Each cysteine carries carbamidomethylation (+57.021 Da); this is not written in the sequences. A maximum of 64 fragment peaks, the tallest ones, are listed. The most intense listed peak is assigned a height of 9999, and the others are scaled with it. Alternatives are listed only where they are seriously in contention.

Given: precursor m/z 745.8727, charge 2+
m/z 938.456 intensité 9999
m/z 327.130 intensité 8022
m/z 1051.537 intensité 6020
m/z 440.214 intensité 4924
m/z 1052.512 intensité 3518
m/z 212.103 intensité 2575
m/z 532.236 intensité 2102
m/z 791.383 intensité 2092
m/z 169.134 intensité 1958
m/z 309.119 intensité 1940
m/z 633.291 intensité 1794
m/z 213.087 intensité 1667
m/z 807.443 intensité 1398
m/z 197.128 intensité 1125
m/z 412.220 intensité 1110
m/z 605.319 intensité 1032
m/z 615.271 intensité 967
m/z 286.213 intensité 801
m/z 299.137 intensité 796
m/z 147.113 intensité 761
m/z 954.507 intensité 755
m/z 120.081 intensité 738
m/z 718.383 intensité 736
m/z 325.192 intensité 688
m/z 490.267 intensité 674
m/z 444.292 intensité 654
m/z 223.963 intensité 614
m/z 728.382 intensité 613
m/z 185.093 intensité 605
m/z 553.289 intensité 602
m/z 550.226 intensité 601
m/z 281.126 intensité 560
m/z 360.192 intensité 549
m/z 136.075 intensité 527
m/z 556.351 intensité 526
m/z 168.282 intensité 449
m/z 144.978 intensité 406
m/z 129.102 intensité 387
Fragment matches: 120.081 -> Imm-F; 129.102 -> y1-H2O; 147.113 -> y1; 185.093 -> a2; 212.103 -> PN internal; 213.087 -> b2; 299.137 -> a3; 309.119 -> b3-H2O; 327.130 -> b3; 412.220 -> a4; 440.214 -> b4; 553.289 -> b5; 605.319 -> y5; 791.383 -> y7; 938.456 -> y8; 1051.537 -> y9
Call: [Formyl]-SPNIIFADTDLEK
Estimated probability: 85%
Close rivals: none
PTMs: formylation on the N-terminus
Calculated monoisotopic mass: 1489.7300 Da
Explained intensity: 66%
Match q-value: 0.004
Source protein: aldehyde dehydrogenase (NAD(+)) (LOC113503573, A0A7E5WMP6)
Organism: Trichoplusia ni
Measured neutral mass: 1489.731 Da

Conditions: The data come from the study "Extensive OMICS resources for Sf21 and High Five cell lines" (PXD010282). Species listed for the study: Spodoptera frugiperda and Trichoplusia ni. Sample details: strain: High Five; material: cells; extract: tryptic peptides, high pH reversed-phase prefractionated; method: MaxQuant Andromeda peak list, HCD FTMS. The protein sample was treated with trypsin for digestion. Multiply charged fragments may be listed at their singly charged m/z, since the data were charge-deconvoluted.